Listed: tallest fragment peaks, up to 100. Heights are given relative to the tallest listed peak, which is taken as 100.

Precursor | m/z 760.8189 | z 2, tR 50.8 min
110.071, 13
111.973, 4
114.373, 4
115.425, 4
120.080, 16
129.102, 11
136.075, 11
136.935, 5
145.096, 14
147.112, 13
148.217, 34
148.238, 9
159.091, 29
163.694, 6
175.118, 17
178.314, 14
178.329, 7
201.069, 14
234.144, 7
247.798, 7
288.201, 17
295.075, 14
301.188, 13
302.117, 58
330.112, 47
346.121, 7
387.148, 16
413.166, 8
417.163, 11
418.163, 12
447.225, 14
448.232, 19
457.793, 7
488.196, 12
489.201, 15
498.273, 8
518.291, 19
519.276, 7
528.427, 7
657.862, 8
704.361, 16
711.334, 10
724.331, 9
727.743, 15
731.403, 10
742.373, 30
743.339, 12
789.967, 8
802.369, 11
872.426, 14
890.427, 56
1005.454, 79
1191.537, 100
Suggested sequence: TC[+125.0477]WDEGGETEIR (very high, 99%)
Elemental formula: C63H93N17O25S
Monoisotopic mass: 1519.6249 Da
Intensity explained: 51%
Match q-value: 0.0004
Peptide ends: one end was not made by the enzyme
Explained peaks: {"immonium W": 159.091, "y1+": 175.118, "y2+": 288.201, "a2+": 302.117, "b2+": 330.112, "internal-GETE": 417.163, "a3+": 488.196, "y4+": 518.291, "y6+": 704.361, "y8-H2O+": 872.426, "y8+": 890.427, "y9+": 1005.454, "y10+": 1191.537}

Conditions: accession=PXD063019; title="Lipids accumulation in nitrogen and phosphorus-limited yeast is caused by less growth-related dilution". The study covers Yarrowia lipolytica and Rhodotorula toruloides. Sample conditions: strain: IFO0880; material: cells; method: label-free data-dependent acquisition, Orbitrap Fusion Lumos. The peptides come from proteins digested with trypsin. The method of fragmentation was HCD.